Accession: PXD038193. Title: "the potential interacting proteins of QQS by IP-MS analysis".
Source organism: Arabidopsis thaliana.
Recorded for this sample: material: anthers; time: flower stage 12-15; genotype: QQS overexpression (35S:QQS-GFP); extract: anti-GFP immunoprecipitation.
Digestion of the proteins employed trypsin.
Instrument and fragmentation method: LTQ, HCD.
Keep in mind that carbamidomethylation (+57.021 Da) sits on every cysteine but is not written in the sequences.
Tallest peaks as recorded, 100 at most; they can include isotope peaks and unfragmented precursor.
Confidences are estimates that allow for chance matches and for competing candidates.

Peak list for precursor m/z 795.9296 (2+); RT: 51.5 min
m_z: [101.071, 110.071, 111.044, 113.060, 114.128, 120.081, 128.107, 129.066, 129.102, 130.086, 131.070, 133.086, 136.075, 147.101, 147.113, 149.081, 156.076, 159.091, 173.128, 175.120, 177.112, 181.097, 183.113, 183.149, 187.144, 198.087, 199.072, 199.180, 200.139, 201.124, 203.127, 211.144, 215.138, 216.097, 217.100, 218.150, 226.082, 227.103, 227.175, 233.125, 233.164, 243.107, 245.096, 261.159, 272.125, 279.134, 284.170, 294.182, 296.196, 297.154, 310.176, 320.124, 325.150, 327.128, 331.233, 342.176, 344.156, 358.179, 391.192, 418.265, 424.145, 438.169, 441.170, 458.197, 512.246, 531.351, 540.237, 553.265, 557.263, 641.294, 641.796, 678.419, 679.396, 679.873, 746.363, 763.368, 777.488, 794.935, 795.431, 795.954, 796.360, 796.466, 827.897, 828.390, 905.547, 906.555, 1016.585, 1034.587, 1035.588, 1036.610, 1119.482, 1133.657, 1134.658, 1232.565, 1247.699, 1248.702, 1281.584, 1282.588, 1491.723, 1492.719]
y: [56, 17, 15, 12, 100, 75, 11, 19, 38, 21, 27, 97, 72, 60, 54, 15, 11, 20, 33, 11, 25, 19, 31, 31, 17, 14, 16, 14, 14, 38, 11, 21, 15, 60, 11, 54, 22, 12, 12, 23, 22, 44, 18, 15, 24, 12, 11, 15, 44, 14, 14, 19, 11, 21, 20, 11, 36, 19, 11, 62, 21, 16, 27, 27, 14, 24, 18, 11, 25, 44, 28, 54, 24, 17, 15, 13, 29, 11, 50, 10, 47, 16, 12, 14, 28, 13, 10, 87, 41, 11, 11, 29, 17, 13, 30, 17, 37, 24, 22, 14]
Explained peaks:
- y1 +K, 147.113
- y2 +A, 218.150
- y3 +I, 331.233
- y4 +S, 418.265
- y5 +L, 531.351
- y6 +F, 678.419
- y7 +V, 777.488
- y8 +Q, 905.547
- y9 +E, 1034.587
- y10 +V, 1133.657
- y11 +N, 1247.699
- b2 +TN, 216.097
- b3 +Q, 344.156
- b4 +N, 458.197
- b5 +V, 557.263
- y1-18, 129.102
- y1-17, 130.086
- y2-18, 200.139
- y2-17, 201.124
- y9-18, 1016.585
- y12-17^2, 679.873
- b2-18, 198.087
- b2-17, 199.072
- b3-17, 327.128
- b4-17, 441.170
- b5-17, 540.237
- int QNV, 342.176
- imm. Q, 101.071
- imm. F, 120.081
- b2 M+1, 217.100
- y8 M+1, 906.555
- y9 M+1, 1035.588
- y10 M+1, 1134.658
- y11 M+1, 1248.702
Peptide candidates:
1. TNQNVEQVFLSIAK (prob. 99%)
PTMs: none | Chemical formula: C70H115N19O23 | Precursor mass error: +2.1 ppm | Share of listed intensity explained: 41% | Protein: Ras-related protein RABE1e (RABE1E, Q9SF91) | Location: 162-175 | Residues whose order the peaks leave open: T1-N2